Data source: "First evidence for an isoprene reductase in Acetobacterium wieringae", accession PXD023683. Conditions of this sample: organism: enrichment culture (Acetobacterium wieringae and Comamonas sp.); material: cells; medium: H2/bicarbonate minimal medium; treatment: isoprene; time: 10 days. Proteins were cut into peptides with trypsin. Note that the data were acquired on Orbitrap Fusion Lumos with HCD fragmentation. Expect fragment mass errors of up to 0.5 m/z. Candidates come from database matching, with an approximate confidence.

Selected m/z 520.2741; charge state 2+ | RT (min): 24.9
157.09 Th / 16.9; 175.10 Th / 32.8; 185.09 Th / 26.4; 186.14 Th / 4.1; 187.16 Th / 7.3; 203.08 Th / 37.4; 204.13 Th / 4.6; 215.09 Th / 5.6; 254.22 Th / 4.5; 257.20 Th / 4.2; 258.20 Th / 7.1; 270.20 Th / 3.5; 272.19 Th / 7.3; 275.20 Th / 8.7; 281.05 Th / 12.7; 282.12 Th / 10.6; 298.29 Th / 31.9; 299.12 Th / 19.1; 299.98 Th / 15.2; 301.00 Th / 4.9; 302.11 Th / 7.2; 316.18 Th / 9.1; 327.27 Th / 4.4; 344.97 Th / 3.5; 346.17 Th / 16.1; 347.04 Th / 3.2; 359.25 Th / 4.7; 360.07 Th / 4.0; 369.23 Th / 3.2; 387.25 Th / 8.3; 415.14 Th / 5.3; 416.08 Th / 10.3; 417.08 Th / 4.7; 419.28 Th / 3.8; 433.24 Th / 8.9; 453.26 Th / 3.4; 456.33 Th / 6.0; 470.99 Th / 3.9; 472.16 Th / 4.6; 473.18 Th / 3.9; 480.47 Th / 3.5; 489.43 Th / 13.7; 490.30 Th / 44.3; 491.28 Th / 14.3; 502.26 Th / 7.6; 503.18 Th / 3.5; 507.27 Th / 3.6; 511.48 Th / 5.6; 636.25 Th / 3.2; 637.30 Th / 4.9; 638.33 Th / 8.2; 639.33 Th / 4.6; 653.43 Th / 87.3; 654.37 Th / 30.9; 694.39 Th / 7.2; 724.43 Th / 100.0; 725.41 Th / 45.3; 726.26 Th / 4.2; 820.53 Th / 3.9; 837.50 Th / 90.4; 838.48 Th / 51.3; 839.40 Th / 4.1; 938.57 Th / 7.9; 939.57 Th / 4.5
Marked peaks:
ion	m/z
a2	175.10
b2-18	185.09
b2	203.08
y2-18	257.20
y2-17	258.20
y2	275.20
b3-18	298.29
b3	316.18
y6^2+	327.27
y3	346.17
a4	359.25
b4-18	369.23
b4	387.25
y8^2+	419.28
y4	433.24
y5	490.30
y5 isotope	491.28
y6-17	636.25
y6	653.43
y6 isotope	654.37
b7	694.39
y7	724.43
y7 isotope	725.41
y8-17	820.53
y8	837.50
y8 isotope	838.48
y9	938.57
y9 isotope	939.57
Proposed sequence: TTLAYGSAQK, 99%
PTMs: none; Chemical formula: C45H74N12O16; Monoisotopic mass: 1038.5346 Da; Precursor error: -0.9 ppm; Backbone bonds with an ion: 8 of 9; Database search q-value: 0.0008; Measured neutral mass: 1038.534 Da; Stretches of unproven order: Q9-K10